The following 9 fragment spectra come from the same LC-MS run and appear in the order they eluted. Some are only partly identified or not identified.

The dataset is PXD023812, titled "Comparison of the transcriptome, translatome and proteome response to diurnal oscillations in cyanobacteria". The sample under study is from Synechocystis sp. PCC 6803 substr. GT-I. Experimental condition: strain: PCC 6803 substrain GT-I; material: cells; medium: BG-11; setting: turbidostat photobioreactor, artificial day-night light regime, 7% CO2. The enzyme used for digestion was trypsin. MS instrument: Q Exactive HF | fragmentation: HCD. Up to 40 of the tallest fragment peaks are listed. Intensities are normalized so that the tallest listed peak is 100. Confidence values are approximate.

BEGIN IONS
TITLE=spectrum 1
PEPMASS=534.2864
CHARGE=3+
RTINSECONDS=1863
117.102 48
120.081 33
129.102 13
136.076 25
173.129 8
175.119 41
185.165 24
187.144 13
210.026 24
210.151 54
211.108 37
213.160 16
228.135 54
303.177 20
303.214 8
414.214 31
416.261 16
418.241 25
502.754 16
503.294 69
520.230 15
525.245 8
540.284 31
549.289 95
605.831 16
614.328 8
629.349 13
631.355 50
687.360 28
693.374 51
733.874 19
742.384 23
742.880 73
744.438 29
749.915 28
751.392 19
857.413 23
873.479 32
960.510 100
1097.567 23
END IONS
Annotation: {"175.119": "y1", "303.177": "y2", "416.261": "y3", "503.294": "y4", "631.355": "y5", "744.438": "y6", "873.479": "y7", "960.510": "y8", "1097.567": "y9", "549.289": "y9++", "605.831": "y10++", "687.360": "y11++", "751.392": "y12++", "228.135": "b2", "857.413": "b7", "614.328": "y5-NH3", "540.284": "y9-H2O++", "742.384": "y12-H2O++", "742.880": "y12-NH3++", "211.108": "b2-NH3", "414.214": "int(YLH)", "136.076": "Imm-Y"}
Rank 1: VQYLHSEIQSIQR
Assignment confidence: 99%
Formula: C70H113N21O22
Precursor error: +0.3 ppm
Explained intensity: 67%

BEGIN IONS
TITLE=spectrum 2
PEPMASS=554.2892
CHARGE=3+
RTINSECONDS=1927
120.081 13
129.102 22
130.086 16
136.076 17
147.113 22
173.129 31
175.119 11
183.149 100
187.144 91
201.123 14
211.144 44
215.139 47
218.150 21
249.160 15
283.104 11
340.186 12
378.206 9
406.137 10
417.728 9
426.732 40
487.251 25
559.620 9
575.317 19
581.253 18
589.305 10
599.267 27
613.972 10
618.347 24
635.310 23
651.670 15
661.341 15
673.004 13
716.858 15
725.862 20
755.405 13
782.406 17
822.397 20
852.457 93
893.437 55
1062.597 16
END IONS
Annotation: {"147.113": "y1", "218.150": "y2", "618.347": "y6", "755.405": "y7", "378.206": "y7++", "852.457": "y8", "426.732": "y8++", "1062.597": "y10", "575.317": "y11++", "661.341": "y13++", "725.862": "y14++", "782.406": "y15++", "211.144": "b2", "340.186": "b3", "599.267": "b6", "129.102": "y1-H2O", "130.086": "y1-NH3", "201.123": "y2-NH3", "417.728": "y8-H2O++", "716.858": "y14-H2O++", "581.253": "b6-H2O", "183.149": "a2"}
Rank 1: PLEGDSPLPHTEGIAK
Assignment confidence: 90%
Formula: C73H117N19O25
Precursor error: -0.6 ppm
Explained intensity: 58%

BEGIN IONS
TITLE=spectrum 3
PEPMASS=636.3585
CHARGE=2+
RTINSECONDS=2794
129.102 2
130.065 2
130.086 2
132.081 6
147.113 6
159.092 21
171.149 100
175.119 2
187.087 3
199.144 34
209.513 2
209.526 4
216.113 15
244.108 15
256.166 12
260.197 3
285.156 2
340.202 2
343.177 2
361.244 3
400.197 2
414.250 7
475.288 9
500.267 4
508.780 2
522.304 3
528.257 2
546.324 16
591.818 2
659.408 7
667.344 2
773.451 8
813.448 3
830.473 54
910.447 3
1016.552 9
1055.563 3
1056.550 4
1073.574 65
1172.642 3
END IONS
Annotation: {"147.113": "y1", "260.197": "y2", "361.244": "y3", "475.288": "y4", "546.324": "y5", "659.408": "y6", "773.451": "y7", "830.473": "y8", "1016.552": "y9", "508.780": "y9++", "1073.574": "y10", "1172.642": "y11", "199.144": "b2", "256.166": "b3", "129.102": "y1-H2O", "130.086": "y1-NH3", "813.448": "y8-NH3", "500.267": "y9-NH3++", "1055.563": "y10-H2O", "1056.550": "y10-NH3", "171.149": "a2", "216.113": "int(GW-CO)", "244.108": "int(GW)", "285.156": "int(GNL)", "343.177": "int(VGW)", "400.197": "int(VGWG)", "159.092": "Imm-W"}
Rank 1: VVGWGNLANTIK
Assignment confidence: 99%
Formula: C58H94N16O16
Precursor error: -0.7 ppm
Explained intensity: 91%

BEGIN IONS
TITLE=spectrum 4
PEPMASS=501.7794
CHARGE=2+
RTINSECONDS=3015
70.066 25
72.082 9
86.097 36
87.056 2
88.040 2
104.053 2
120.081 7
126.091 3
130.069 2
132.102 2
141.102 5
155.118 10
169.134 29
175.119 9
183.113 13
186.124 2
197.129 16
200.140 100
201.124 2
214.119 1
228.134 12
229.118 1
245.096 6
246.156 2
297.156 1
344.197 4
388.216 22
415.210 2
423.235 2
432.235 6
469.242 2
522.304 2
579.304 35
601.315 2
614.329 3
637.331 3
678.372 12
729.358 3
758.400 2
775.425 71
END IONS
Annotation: {"175.119": "y1", "246.156": "y2", "432.235": "y3", "579.304": "y4", "678.372": "y5", "775.425": "y6", "388.216": "y6++", "228.134": "b2", "415.210": "y3-NH3", "758.400": "y6-NH3", "87.056": "a1", "200.140": "a2", "169.134": "int(PV-CO)", "197.129": "int(PV)", "344.197": "int(PVF)", "601.315": "int(PVFWA)", "70.066": "Imm-P", "72.082": "Imm-V", "86.097": "Imm-L/I", "120.081": "Imm-F"}
Rank 1: NIPVFWAR
Assignment confidence: 99%
Formula: C49H71N13O10
Precursor error: -0.4 ppm
Explained intensity: 85%

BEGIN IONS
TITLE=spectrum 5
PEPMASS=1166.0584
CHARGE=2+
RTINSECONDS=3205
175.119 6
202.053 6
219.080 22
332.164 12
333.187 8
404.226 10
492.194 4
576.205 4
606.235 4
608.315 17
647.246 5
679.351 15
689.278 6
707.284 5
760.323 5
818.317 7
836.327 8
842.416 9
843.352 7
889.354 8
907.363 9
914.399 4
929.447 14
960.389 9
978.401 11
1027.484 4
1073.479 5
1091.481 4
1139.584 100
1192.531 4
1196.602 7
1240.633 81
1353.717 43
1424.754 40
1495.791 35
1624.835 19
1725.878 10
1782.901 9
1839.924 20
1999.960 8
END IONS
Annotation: {"175.119": "y1", "333.187": "y3", "404.226": "y4", "608.315": "y6", "679.351": "y7", "842.416": "y8", "929.447": "y9", "1139.584": "y11", "1240.633": "y12", "1353.717": "y13", "1424.754": "y14", "1495.791": "y15", "1624.835": "y16", "1725.878": "y17", "1782.901": "y18", "1839.924": "y19", "1999.960": "y20", "219.080": "b2", "332.164": "b3", "492.194": "b4", "606.235": "b6", "707.284": "b7", "836.327": "b8", "907.363": "b9", "978.401": "b10", "1091.481": "b11", "1192.531": "b12", "689.278": "b7-H2O", "818.317": "b8-H2O", "889.354": "b9-H2O", "914.399": "b10-CH4SO", "960.389": "b10-H2O", "1027.484": "b11-CH4SO", "1073.479": "b11-H2O"}
Rank 1: AM(ox)IC(cam)GGTEAAITPLSYAGFASAR
Assignment confidence: 99%
Formula: C100H159N27O33S2
Precursor error: -0.5 ppm
Explained intensity: 94%

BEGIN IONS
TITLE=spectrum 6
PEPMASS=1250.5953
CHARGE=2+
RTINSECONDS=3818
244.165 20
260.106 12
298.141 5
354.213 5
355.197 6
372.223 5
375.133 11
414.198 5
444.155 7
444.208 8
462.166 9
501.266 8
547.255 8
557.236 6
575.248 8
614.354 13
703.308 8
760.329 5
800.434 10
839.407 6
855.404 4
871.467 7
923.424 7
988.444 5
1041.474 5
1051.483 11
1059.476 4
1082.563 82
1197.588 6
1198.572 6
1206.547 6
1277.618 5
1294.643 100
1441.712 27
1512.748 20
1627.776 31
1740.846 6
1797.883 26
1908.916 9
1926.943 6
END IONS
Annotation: {"244.165": "y2", "372.223": "y3", "501.266": "y4", "614.354": "y5", "800.434": "y6", "871.467": "y7", "1082.563": "y9", "1197.588": "y10", "1294.643": "y11", "1441.712": "y12", "1512.748": "y13", "1627.776": "y14", "1740.846": "y15", "1797.883": "y16", "260.106": "b2", "375.133": "b3", "462.166": "b4", "575.248": "b5", "703.308": "b6", "760.329": "b7", "988.444": "b9", "1059.476": "b10", "1206.547": "b11", "354.213": "y3-H2O", "355.197": "y3-NH3", "1277.618": "y11-NH3", "1908.916": "y17-NH3", "444.155": "b4-H2O", "557.236": "b5-H2O", "855.404": "b8-H2O", "1041.474": "b10-H2O", "547.255": "a5", "414.198": "int(QGLD)", "444.208": "int(QDSL)"}
Rank 1: MQDSLQGLDAFPDPNAWLEQPK
Assignment confidence: 99%
Formula: C111H166N28O36S
Precursor error: +0.8 ppm
Explained intensity: 93%

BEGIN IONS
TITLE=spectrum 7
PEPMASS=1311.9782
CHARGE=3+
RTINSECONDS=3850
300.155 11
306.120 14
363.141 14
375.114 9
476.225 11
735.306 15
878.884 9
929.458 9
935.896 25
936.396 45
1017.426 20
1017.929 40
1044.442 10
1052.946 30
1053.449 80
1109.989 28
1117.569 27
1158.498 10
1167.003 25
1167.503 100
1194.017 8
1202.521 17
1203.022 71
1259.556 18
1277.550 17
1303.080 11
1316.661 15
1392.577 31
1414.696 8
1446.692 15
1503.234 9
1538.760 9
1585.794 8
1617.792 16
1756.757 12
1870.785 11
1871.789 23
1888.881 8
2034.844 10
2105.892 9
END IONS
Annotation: {"1117.569": "y11", "1316.661": "y14", "1446.692": "y29++", "1503.234": "y30++", "1538.760": "y31++", "1617.792": "y33++", "929.458": "b10", "1414.696": "y29-CH4SO++", "1585.794": "y33-CH4SO++"}
Rank 1: LISDGDVSAAISC(cam)AFSGTNIHALM(ox)GIGAAPEGVISAAAM(ox)R
Assignment confidence: 60%
Lower-ranked matches: anything else - 40%

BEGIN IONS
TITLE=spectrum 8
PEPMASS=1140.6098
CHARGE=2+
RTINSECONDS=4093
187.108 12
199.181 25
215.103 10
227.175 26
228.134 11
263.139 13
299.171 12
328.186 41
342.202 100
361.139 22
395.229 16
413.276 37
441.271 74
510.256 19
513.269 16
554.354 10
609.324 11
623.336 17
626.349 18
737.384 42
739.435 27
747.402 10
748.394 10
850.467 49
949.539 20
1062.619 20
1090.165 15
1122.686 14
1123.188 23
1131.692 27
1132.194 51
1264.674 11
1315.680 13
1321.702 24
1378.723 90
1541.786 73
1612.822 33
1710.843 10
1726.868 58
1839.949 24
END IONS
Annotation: {"395.229": "y3", "510.256": "y4", "623.336": "y5", "737.384": "y6", "850.467": "y7", "949.539": "y8", "1062.619": "y9", "1264.674": "y11", "1321.702": "y12", "1378.723": "y13", "1541.786": "y14", "1612.822": "y15", "1726.868": "y16", "1839.949": "y17", "227.175": "b2", "342.202": "b3", "441.271": "b4", "554.354": "b5", "739.435": "b7", "199.181": "a2", "413.276": "a4", "187.108": "int(DV-CO)", "215.103": "int(DV)", "228.134": "int(IN)", "299.171": "int(INA)", "328.186": "int(IDV)"}
Rank 1: IIDVINAYGGSDLVLNLDTFK
Assignment confidence: 99%
Formula: C104H166N24O33
Precursor error: +0.1 ppm
Explained intensity: 78%

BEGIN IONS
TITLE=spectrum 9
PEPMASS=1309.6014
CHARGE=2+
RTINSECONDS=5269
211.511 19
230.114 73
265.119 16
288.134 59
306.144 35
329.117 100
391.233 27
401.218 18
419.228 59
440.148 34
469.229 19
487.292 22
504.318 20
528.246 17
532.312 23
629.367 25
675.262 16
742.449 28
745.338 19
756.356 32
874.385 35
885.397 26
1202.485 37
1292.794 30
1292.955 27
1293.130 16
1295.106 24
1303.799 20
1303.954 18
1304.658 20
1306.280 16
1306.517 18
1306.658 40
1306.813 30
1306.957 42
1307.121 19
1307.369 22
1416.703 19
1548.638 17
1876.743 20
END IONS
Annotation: {"329.117": "y2", "1202.485": "y9", "1876.743": "y15", "306.144": "b3", "419.228": "b4", "532.312": "b5", "629.367": "b6", "742.449": "b7", "1416.703": "b13", "265.119": "y2-CH4SO", "440.148": "y3-H2O", "288.134": "b3-H2O", "401.218": "b4-H2O", "391.233": "a4", "504.318": "a5", "469.229": "int(PLEE)", "675.262": "int(PEDFDA)", "745.338": "int(PLEEFE)"}
Rank 1: GTFILPLPEDFDAPLEEFEEYM(ox)
Assignment confidence: 90%
Formula: C122H172N22O40S
Precursor error: +2.3 ppm
Explained intensity: 50%